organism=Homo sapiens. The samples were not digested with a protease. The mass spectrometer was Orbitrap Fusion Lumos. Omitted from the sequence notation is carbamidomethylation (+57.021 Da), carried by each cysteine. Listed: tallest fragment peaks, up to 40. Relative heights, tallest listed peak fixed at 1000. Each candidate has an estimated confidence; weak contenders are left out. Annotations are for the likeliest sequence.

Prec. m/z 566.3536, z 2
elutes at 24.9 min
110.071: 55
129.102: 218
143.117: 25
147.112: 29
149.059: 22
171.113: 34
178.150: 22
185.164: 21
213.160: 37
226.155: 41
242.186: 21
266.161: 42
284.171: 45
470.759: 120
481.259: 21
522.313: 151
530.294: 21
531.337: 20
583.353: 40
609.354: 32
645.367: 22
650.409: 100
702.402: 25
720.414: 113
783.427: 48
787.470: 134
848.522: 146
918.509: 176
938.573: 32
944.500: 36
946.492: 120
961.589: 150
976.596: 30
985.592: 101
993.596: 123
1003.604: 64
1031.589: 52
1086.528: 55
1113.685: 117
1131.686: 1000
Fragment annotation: 147.112 y1 +K, 284.171 y2 +H, 583.353 y5 +SLV, 720.414 y6 +H, 961.589 y8 +IK, 171.113 b2 +AV, 848.522 b8, 985.592 b9 +H, 129.102 y1-H2O, 266.161 y2-H2O, 702.402 y6-H2O, 522.313 y9-NH3++, 531.337 b5-H2O, 143.117 a2, 110.071 Imm-H
Sequence: AVIKHSLVHK - secure, 99%
Mods: none | Molecular formula: C52H90N16O12 | Monoisotopic mass: 1130.6924 Da | Matched intensity: 33% | Protein match: Pumilio homolog 3 (PUM3, Q15397) | Location: 321-330 | Observed mass: 1130.693 Da